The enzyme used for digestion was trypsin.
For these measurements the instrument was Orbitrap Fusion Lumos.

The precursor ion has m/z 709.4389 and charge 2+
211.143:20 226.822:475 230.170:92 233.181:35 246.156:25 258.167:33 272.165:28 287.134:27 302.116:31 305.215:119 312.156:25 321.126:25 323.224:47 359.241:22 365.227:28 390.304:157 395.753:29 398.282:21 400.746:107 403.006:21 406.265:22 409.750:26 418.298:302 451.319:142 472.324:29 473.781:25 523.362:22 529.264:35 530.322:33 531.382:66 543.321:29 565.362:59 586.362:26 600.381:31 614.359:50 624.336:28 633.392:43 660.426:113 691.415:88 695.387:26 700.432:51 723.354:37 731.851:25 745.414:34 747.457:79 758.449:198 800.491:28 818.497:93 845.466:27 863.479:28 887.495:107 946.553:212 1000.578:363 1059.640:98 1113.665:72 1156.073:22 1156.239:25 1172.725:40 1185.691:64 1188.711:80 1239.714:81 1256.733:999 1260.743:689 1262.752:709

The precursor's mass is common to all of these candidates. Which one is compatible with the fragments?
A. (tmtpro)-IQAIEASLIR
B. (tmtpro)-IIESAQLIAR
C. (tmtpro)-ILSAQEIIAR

Result: B, (tmtpro)-IIESAQLIAR.

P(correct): 99%
Fragment assignments: 1000.578 -> y9, 418.298 -> b1, 946.553 -> b6, 758.449 -> y7, 390.304 -> a1, 305.215 -> cleaved tag, 660.426 -> b3, 887.495 -> y8, 1059.640 -> b7, 818.497 -> b5, 747.457 -> b4, 531.382 -> b2, 700.432 -> parent-H2O++, 1172.725 -> b8, 600.381 -> y5, 472.324 -> y4, 800.491 -> b5-H2O, 287.134 -> internal SAQ, 246.156 -> y2, 359.241 -> y3